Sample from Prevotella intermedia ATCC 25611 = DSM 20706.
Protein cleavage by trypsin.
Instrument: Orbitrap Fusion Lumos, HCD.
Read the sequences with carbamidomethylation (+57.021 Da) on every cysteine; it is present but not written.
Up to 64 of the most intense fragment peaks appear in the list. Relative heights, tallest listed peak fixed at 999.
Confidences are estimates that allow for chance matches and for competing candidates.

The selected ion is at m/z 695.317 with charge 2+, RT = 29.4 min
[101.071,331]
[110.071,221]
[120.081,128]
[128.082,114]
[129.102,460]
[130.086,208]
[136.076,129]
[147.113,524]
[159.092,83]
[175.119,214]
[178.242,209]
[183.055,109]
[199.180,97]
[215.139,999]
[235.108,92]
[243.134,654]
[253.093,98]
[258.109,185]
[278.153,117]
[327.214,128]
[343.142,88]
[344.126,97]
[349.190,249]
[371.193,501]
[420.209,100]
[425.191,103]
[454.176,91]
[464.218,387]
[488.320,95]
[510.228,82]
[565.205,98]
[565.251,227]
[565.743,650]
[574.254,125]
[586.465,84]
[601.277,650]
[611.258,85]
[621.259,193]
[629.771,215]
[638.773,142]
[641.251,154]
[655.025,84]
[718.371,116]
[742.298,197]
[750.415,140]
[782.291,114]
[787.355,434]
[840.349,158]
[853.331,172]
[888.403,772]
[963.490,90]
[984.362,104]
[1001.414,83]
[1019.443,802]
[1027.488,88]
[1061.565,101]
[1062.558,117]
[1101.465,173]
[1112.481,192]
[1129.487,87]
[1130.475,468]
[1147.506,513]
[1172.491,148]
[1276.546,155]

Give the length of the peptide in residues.
11 amino acid residues.

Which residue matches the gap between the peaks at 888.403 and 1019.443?
Peak-to-peak difference 131.040; matches methionine (M), residue mass 131.040.

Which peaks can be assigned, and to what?
y1 147.113
y2 278.153
y3 349.190
y4 464.218
y5 601.277
y6 787.355
y7 888.403
y8 1019.443
y8++ 510.228
y9 1147.506
y9++ 574.254
y10 1276.546
y10++ 638.773
b2 243.134
b3 371.193
b9 1112.481
y1-H2O 129.102
y1-NH3 130.086
y9-H2O 1129.487
y9-NH3 1130.475
y9-H2O++ 565.251
y9-NH3++ 565.743
y10-H2O++ 629.771
a2 215.139
int. HD 253.093
int. EQ 258.109
int. TWH 425.191
immonium Q 101.071
immonium H 110.071
immonium W 159.092

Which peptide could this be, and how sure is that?
LEQMTWHDAMK (99%)

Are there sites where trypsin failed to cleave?
None.

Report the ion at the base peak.
m/z 215.139: a2, the first 2 residues (LE), charge 1+, minus CO.

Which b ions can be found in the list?
b2, b3 and b9.

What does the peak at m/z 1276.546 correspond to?
Peak m/z 1276.546 -> y10: the last 10 residues (EQMTWHDAMK), charge 1+.